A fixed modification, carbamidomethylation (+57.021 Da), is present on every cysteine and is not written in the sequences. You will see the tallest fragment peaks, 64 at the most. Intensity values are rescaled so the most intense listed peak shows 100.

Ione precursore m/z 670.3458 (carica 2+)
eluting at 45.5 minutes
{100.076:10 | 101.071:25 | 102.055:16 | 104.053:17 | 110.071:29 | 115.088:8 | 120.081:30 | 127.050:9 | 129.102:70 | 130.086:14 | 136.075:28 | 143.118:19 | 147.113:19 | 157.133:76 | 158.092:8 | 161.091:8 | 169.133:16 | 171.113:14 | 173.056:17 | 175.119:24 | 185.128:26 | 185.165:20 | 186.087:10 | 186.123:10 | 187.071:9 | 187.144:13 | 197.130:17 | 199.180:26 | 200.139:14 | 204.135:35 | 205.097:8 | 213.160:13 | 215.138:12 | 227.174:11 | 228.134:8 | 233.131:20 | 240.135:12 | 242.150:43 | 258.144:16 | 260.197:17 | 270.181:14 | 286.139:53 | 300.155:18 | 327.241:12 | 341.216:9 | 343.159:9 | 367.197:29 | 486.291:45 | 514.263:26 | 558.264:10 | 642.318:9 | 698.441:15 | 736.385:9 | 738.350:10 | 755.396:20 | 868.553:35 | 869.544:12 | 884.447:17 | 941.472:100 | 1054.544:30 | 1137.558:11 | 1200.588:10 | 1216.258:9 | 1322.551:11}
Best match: GDIIGELQFYGK
Assignment confidence: 0.99
Modified residues: none
Molecular formula: C62H94N14O19
Intensity explained: 44%
Source protein: Homoserine dehydrogenase (HMP0721_0383, E6MEF0)
Location: 286-297
Species: Pseudoramibacter alactolyticus
Neutral mass: 1338.677 Da
Fragment matches: 101.071 [imm(Q)]; 102.055 [imm(E)]; 120.081 [imm(F)]; 129.102 [y1-H2O]; 130.086 [y1-NH3]; 136.075 [imm(Y)]; 147.113 [y1]; 173.056 [b2]; 186.123 [y2-H2O]; 204.135 [y2]; 258.144 [a3]; 286.139 [b3]; 300.155 [internal-IGE]; 367.197 [y3]; 514.263 [y4]; 642.318 [y5]; 755.396 [y6]; 884.447 [y7]; 941.472 [y8]; 1054.544 [y9]

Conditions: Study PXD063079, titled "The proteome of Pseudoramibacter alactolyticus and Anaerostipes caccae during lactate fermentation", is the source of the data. The study covers Anaerostipes caccae and Pseudoramibacter alactolyticus. Recorded for this sample: material: cells; time: mid-exponential phase. The proteins underwent trypsin digestion. Tandem mass spectra were obtained on Q Exactive by means of HCD fragmentation.